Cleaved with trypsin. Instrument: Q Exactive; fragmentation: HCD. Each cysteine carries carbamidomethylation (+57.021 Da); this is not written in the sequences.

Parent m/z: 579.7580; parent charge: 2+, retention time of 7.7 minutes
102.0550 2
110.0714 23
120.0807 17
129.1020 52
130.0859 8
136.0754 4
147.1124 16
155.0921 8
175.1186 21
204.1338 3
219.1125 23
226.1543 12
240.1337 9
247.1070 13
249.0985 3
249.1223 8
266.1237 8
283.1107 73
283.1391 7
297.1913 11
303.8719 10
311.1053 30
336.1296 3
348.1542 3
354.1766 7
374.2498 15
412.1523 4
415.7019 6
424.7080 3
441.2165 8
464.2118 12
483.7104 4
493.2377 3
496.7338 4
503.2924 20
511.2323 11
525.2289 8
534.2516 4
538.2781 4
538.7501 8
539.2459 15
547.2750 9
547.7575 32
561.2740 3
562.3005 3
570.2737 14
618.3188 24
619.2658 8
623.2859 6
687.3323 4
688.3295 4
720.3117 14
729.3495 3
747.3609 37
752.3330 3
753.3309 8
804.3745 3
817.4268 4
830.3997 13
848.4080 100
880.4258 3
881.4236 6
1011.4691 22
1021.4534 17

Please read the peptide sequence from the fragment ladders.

A precursor at m/z 579.7580 with charge 2+ means a neutral mass of 1157.501 Da.

y-ion ladder, read starting at the C-terminus, from H2O plus a proton (19.018):
y1 147.1124: +128.0946 = K
y3 374.2498: +227.1374 = a gap (could be A + R, or L/I + N, or Q + V, in either order)
y4 503.2924: +129.0426 = E
y5 618.3188: +115.0264 = D
y6 747.3609: +129.0421 = E
y7 848.4080: +101.0471 = T
y8 1011.4691: +163.0611 = Y
Last y ion to MH+: 147.04 = M(+15.99)

b ladder as read from the N-terminus, with a proton (1.007) as the base:
b2 311.1053: +310.0980 = a gap (could be M(+15.99) + Y, in either order)
b3 412.1523: +101.0470 = T

Partial sequence: M[Oxidation]YTEDE{227.1374}K.

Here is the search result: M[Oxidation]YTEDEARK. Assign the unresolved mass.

Gap 227.1374 -> AR (227.138)
Total: 1157.502 Da calculated, 1157.501 Da from the precursor.

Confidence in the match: very strong, 99%
Peak identities:
* 147.1124 = y1
* 374.2498 = y3
* 503.2924 = y4
* 618.3188 = y5
* 747.3609 = y6
* 848.4080 = y7
* 424.7080 = y7 2+
* 1011.4691 = y8
* 311.1053 = b2
* 412.1523 = b3
* 129.1020 = y1-H2O
* 130.0859 = y1-NH3
* 729.3495 = y6-H2O
* 830.3997 = y7-H2O
* 415.7019 = y7-H2O 2+
* 247.1070 = b2-CH4SO
* 348.1542 = b3-CH4SO
* 283.1107 = a2
* 547.7575 = prec-CH4SO 2+
* 102.0550 = immonium E
* 136.0754 = immonium Y